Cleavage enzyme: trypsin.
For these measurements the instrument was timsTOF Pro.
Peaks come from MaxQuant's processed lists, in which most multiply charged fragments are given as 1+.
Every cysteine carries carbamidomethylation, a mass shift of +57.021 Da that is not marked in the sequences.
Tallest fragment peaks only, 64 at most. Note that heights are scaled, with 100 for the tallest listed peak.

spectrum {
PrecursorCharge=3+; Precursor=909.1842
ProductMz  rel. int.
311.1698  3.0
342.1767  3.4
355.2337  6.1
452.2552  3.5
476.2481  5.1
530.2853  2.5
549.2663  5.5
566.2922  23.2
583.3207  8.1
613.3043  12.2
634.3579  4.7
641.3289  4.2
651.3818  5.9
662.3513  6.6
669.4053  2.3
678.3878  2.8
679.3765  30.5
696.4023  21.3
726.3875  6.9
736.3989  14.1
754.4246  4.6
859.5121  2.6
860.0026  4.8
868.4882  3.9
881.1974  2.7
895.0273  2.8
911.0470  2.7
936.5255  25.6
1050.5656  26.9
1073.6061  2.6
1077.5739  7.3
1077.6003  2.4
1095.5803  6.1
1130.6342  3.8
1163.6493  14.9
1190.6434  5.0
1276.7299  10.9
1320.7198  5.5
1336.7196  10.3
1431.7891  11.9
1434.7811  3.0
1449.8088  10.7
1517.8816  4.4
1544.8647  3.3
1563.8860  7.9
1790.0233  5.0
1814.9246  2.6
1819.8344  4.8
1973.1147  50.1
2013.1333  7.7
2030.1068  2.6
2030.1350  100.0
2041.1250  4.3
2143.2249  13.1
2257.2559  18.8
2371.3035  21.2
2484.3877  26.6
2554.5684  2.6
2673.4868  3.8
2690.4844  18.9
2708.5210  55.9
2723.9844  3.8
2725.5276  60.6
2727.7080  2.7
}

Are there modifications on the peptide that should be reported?
None to report.

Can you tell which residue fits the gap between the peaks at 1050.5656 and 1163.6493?
Observed difference: 113.0837. Matching residue: leucine or isoleucine (L/I). Residue mass: 113.0841.

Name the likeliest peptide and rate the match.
{"QLLNNLGPSASLQLLLNPLLHGGASGK": 0.99}

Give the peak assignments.
342.1767 (LNN internal); 355.2337 (b_3); 452.2552 (b_4-NH3); 476.2481 (y_6); 566.2922 (b_5-NH3); 583.3207 (b_5); 613.3043 (y_7); 678.3878 (b_6-H2O); 679.3765 (b_6-NH3); 696.4023 (b_6); 726.3875 (y_8); 736.3989 (b_7-NH3); 895.0273 (y_18²⁺); 936.5255 (y_10); 1050.5656 (y_11); 1077.5739 (b_11-H2O); 1095.5803 (b_11); 1163.6493 (y_12); 1190.6434 (b_12-H2O); 1276.7299 (y_13); 1336.7196 (b_13); 1431.7891 (b_14-H2O); 1449.8088 (b_14); 1517.8816 (y_15); 1544.8647 (b_15-H2O); 1790.0233 (b_17); 1973.1147 (y_20); 2030.1350 (y_21); 2143.2249 (y_22); 2257.2559 (y_23); 2371.3035 (y_24); 2484.3877 (y_25); 2725.5276 (p)

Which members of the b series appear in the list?
b3, b5, b6, b11, b13, b14 and b17.

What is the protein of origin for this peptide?
Ribonucleoprotein PTB-binding 1 (Raver1, Q9CW46), residues 332 to 358 (not unique: other genes encoding it, 1).

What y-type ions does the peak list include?
y6, y7, y8, y10, y11, y12, y13, y15, y18, y20, y21, y22, y23, y24 and y25.

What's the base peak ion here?
The m/z 2030.1350 peak is y_21, meaning the last 21 residues (GPSASLQLLLNPLLHGGASGK), charge 1+.